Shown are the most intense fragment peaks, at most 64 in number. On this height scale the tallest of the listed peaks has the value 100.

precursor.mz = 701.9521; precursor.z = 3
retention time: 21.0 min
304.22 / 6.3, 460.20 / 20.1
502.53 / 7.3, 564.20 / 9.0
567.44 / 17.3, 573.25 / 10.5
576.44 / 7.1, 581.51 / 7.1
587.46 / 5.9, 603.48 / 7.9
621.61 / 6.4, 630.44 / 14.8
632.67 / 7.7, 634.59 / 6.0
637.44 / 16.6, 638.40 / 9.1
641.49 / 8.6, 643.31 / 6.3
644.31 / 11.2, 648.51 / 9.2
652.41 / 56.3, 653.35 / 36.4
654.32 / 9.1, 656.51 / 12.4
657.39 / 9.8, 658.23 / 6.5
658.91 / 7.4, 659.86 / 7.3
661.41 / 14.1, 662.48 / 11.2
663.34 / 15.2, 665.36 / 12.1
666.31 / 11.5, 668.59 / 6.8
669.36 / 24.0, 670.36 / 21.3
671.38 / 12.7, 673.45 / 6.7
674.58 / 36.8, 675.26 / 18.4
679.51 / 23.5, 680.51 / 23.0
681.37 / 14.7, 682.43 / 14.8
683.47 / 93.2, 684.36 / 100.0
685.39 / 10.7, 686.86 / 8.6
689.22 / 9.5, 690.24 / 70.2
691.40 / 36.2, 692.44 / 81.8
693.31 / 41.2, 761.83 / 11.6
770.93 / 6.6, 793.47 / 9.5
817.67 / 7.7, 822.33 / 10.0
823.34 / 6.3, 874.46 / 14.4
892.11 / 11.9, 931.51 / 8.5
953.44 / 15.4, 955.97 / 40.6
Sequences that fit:
* ELM[Oxidation]EHHQTEMEEMEER (probable, 95%)
Calculated mass: 2102.8343 Da
Intensity explained: 11%
Backbone bonds with an ion: 6 of 15
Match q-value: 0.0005
Protein: C2 NT-type domain-containing protein (CHLRE_09g392655v5, A0A2K3DEA8)
Organism: Chlamydomonas reinhardtii
Observed mass: 2102.834 Da
Order not fixed by the main ion series: E1-L2, M3-H6, Q7-E9, M13-E14, E15-R16
Labelled peaks:
* 304.22 = y2+
* 564.20 = y4+
* 822.33 = y6+
* 953.44 = y7+
* 656.51 = y10++
* 931.51 = y14++
* 576.44 = b9++
* 770.93 = b12++
* 675.26 = y5-H2O+
* 567.44 = b9-H2O++
* 793.47 = y12++ or b6+
* 823.34 = y6+ iso1

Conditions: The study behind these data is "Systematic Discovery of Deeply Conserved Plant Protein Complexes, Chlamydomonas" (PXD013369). Species: Chlamydomonas reinhardtii. The digesting enzyme was trypsin. The technique used to fragment the peptides was CID. Fragments were measured at unit resolution, so match them within 0.5 m/z.